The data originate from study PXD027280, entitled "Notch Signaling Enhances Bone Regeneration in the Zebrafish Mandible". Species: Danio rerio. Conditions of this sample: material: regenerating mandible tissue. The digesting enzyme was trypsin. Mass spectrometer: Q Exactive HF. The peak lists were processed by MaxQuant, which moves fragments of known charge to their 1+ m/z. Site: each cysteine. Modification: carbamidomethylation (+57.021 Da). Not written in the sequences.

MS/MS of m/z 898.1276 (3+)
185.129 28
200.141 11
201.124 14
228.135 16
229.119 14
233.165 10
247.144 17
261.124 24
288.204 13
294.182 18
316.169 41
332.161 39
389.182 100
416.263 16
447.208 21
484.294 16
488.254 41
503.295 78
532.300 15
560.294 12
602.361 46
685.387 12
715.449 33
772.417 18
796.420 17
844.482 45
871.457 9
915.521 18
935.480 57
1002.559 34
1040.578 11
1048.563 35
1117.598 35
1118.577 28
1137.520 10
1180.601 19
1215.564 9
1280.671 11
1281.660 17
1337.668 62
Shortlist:
1. ALMMLPTIIADNAGYDSAELVSQLR (firm, 99%)
Mods: none
Calculated mass: 2691.3612 Da
Precursor mass error: -0.1 ppm
Matched intensity: 49%
Backbone bonds with an ion: 15 of 24
Protein: T-complex protein 1 subunit beta (cct2, Q6PBW6)
Marked peaks:
| m/z | ion |
|---|---|
| 185.129 | b2+ |
| 288.204 | y2+ |
| 316.169 | b3+ |
| 416.263 | y3+ |
| 447.208 | b4+ |
| 503.295 | y4+ |
| 532.300 | a5+ |
| 560.294 | b5+ |
| 602.361 | y5+ |
| 715.449 | y6+ |
| 844.482 | y7+ |
| 915.521 | y8+ |
| 1002.559 | y9+ |
| 1117.598 | y10+ |
| 1180.601 | y22-NH3++ |
| 1280.671 | y11+ |
| 1337.668 | y12+ |